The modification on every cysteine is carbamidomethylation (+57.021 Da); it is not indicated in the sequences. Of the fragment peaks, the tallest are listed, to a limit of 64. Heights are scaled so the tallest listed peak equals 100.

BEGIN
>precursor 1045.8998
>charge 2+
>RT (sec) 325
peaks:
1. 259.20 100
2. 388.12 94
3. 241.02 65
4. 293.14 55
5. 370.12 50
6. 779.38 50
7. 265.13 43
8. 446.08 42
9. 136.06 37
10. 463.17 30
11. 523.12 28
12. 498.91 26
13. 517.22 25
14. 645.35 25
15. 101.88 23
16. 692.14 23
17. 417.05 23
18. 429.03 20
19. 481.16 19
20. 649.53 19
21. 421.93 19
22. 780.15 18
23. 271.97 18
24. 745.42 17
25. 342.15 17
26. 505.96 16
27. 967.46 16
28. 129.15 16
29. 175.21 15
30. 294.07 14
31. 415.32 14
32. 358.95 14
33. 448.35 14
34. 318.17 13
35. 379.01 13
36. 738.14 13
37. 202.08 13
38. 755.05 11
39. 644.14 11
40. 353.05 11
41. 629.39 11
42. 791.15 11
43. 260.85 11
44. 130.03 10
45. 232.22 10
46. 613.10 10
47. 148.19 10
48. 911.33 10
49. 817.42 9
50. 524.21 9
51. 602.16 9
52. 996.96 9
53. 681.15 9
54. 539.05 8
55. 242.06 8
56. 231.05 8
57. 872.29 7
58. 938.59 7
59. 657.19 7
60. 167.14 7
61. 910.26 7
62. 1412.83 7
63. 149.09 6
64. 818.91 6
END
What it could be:
1. YEEEEEEEGGMSTQQCR (confidence 99%)
Modifications: only the fixed ones
Monoisotopic mass: 2089.7841 Da
Error: +0.5 ppm
Matched intensity: 27%
Cleavages seen: 8 of 16
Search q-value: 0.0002
Order taken from the database: Y1-E2, E8-G9, G10-M11, T13-Q14, Q15-C16
Identified fragments:
ion	m/z
y1 +R	175.21
y3 +QC	463.17
y5 +TQ	692.14
y6 +S	779.38
y8 +GM	967.46
b2 +YE	293.14
b3 +E	421.93
b7	938.59
y2-NH3	318.17
y3-NH3	446.08
b6-H2O	791.15
a2	265.13
a4	523.12

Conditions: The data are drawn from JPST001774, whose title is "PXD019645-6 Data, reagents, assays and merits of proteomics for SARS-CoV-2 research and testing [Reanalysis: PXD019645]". Proteins were digested with trypsin. Measured on Orbitrap Fusion Lumos. The fragment scans are low resolution (about ±0.5 m/z).